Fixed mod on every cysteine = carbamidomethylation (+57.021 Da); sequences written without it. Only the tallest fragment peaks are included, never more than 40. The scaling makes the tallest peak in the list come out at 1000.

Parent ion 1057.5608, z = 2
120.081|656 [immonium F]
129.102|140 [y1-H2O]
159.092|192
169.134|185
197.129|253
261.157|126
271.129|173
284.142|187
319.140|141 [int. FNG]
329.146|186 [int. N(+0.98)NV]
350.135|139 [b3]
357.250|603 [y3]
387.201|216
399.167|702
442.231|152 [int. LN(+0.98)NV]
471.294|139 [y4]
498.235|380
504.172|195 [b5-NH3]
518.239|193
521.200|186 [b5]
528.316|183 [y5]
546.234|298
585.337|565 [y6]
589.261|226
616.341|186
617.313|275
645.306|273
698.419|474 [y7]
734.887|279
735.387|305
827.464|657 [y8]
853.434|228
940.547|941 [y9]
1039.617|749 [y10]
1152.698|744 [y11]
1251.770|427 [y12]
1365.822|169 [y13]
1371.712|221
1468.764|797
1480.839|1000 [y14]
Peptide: SDFNGLN(+0.98)NVLVIELGGNPLK
Confidence in the match: 90%
Lower-ranked matches: SDFNGLNN(+0.98)VLVIELGGNPLK - 5%
The peaks do not settle the modification site.
PTMs: deamidation on N7 | Theoretical neutral mass: 2113.1055 Da | Mass error: +0.7 ppm | Share of listed intensity explained: 60% | Backbone bonds with an ion: 14 of 19 | Protein match: Decorin (Dcn, P28654) | Taxon: Mus musculus | Measured neutral mass: 2113.107 Da | Order not shown by the fragments: S1-F3, N4-G5, P18-K20

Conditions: Sample source (organism): Mus musculus. Sample conditions: material: extracellular matrix deposited by neonatal dermal fibroblasts; genotype: Spag17 heterozygous; extract: decellularized matrix, urea solubilized, deglycosylated, Lys-C/trypsin digest. Protease used: trypsin. Spectra were acquired on LTQ Orbitrap Velos.